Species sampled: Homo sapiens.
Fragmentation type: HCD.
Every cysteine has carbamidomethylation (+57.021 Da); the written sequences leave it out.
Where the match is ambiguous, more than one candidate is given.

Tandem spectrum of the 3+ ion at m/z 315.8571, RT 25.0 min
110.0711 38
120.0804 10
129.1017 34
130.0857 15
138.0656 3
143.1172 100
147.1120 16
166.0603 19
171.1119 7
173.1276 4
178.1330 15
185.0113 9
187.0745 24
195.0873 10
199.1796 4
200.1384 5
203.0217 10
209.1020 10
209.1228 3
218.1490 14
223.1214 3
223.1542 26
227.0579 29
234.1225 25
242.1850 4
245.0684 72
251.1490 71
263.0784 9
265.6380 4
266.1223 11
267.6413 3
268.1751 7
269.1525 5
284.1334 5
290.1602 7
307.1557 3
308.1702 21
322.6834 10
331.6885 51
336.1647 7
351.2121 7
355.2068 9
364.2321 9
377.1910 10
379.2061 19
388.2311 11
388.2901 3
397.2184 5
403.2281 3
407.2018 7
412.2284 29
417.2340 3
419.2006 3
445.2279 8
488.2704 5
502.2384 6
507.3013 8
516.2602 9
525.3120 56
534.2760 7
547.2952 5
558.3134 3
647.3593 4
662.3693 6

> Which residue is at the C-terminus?
Lysine [K].

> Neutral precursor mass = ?
With 1.00728 as the proton mass, (m/z − 1.00728) × 3 = 944.549 Da.

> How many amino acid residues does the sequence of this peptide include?
9 residues.

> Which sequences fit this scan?
* GILHIGHAK - firm

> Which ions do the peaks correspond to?
110.0711: immonium H; 129.1017: y1-H2O; 130.0857: y1-NH3; 143.1172: a2; 147.1120: y1; 171.1119: b2; 200.1384: y2-H2O; 218.1490: y2; 266.1223: internal-GHA; 308.1702: internal-HIG; 331.6885: y6++; 355.2068: y3; 364.2321: internal-ILH; 379.2061: internal-IGHA; 388.2311: y7++; 412.2284: y4; 445.2279: internal-HIGH; 525.3120: y5; 662.3693: y6